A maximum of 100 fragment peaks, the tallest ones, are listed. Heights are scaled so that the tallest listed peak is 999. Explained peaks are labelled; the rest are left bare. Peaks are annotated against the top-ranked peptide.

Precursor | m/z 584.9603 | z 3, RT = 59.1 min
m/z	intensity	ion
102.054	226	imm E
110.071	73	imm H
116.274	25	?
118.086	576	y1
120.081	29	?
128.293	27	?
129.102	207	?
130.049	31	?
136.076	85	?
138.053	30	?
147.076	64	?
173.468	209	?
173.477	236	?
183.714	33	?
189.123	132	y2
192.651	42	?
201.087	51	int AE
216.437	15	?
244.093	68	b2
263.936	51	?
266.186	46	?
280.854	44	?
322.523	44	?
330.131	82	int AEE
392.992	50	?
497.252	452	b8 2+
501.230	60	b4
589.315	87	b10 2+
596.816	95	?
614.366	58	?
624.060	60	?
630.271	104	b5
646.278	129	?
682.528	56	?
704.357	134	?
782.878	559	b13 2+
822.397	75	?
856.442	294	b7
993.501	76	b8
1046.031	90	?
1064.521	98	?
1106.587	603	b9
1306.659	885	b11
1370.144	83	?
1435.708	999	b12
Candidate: NEKEEIIHIAEEEAV (confidence 99%)
Modified residues: none; Chemical formula: C75H121N19O29; Theoretical neutral mass: 1751.8578 Da; Error: +0.7 ppm; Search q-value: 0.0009; Protein match: Next to BRCA1 gene 1 protein (NBR1, Q14596); Precursor neutral mass: 1751.859 Da; Residues whose order the peaks leave open: N1-E2, K3-E4

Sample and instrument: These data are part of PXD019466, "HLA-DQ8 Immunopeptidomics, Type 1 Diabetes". The sample was prepared from Homo sapiens. Peptides presented by HLA-DQ8 were immunopurified from one EBV-transformed B lymphoblastoid cell line to identify linear, spliced and modified peptides. The design is a single sample split into HPLC fractions, with no comparison between conditions. No protease step here; the peptides were measured undigested. Acquired on Orbitrap Fusion.